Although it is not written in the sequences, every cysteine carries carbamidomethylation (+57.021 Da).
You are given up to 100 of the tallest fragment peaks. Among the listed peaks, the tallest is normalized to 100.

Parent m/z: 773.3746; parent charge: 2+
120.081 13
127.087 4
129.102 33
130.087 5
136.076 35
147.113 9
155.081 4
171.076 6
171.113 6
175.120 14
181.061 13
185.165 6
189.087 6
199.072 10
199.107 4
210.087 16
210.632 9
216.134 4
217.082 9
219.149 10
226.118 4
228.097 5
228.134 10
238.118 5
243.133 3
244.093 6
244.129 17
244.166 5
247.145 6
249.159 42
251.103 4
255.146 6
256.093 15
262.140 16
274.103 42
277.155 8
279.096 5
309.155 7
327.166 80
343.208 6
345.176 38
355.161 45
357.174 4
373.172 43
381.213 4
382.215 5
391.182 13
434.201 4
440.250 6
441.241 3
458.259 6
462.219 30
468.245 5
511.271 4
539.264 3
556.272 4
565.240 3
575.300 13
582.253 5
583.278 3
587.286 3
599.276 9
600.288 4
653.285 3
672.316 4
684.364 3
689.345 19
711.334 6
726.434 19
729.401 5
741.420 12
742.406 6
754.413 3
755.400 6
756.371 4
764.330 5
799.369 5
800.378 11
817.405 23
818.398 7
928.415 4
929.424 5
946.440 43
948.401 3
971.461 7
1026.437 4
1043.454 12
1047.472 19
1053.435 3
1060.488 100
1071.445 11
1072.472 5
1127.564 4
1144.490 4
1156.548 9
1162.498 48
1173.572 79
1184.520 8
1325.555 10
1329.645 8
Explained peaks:
y9 1060.488
y10 1173.572
b4-H2O 355.161
b4 373.172
y8 946.440
b3 274.103
a4 345.176
y1-H2O 129.102
y4 462.219
y7 817.405
y6 689.345
y2-H2O 244.129
y2 262.140
b3-H2O 256.093
y3 391.182
y5 575.300
y9-NH3 1043.454
y7-NH3 800.378
int IN 228.134
b2-H2O 199.072
y1 147.113
y10-NH3 1156.548
b2 217.082
y12 1329.645
int NE 244.093
a2 189.087
b7-H2O 711.334
y8-NH3 929.424
b5-H2O 468.245
y1-NH3 130.087
y6-NH3 672.316
int INE 357.174
b6-NH3 583.278
y10^2 587.286
Potential peptides:
- ESGVINEQNLAES[Formyl]K | 45%
- ESGVINEQNIAES[Formyl]K | 45%
The I/L forms fit the peaks equally well.
Precursor neutral mass: 1544.735 Da

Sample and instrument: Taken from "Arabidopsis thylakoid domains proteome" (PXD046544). Sample species: Arabidopsis thaliana. Conditions of this sample: strain: Col-0; genotype: wild type; material: thylakoid grana fraction. Cleavage enzyme: trypsin. How were the spectra acquired? On Q Exactive, using HCD.